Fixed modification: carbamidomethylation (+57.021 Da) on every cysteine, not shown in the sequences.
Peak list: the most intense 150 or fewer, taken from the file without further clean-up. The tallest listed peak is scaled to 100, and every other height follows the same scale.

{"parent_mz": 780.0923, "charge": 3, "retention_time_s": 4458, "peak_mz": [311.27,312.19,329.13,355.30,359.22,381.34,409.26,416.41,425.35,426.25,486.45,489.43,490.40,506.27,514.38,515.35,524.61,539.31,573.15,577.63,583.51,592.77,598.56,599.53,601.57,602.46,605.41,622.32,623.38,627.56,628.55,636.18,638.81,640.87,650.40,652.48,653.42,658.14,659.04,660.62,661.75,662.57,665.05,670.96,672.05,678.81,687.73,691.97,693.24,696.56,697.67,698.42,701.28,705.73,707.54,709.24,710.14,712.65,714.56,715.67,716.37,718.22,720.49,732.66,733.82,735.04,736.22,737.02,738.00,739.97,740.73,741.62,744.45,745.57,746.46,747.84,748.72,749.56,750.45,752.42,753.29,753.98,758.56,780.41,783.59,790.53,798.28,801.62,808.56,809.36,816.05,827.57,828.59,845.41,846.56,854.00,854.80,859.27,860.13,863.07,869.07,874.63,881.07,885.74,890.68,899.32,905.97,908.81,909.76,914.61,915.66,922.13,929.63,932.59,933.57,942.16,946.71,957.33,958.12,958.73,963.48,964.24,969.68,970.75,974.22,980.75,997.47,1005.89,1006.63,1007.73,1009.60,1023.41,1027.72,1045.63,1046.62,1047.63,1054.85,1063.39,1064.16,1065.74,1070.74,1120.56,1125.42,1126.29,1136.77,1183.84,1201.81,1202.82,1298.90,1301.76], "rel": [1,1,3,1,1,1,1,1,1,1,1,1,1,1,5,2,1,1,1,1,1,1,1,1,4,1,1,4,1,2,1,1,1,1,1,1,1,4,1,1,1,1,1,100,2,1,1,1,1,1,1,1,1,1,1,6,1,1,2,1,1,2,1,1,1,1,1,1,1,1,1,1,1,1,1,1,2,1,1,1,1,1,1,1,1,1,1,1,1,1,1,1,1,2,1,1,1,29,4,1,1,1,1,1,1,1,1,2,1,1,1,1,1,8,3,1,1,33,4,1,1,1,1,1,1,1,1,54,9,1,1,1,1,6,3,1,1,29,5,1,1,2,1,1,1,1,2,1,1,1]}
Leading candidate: VNDPPVPALLWAQEVGHVLAGR
Est. probability: 90%
PTMs: none | Precursor error: -1.8 ppm | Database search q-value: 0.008 | Observed mass: 2337.255 Da
Explained peaks: 670.96 y19+++ | 1005.89 y19++ | 957.33 y18++ | 859.27 y16++ | 1063.39 y20++ | 622.32 b6 | 329.13 b3 | 908.81 y17++ | 1120.56 y21++ | 623.38 b6 iso1

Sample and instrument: The study's record names Mus musculus and Rattus norvegicus. Recorded for this sample: material: brain membrane fraction; treatment: affinity purification with anti-NXPH3; method: Orbitrap Elite, CID top10. For digestion, trypsin was used. Fragmentation: CID. Expect fragment mass errors of up to 0.5 m/z.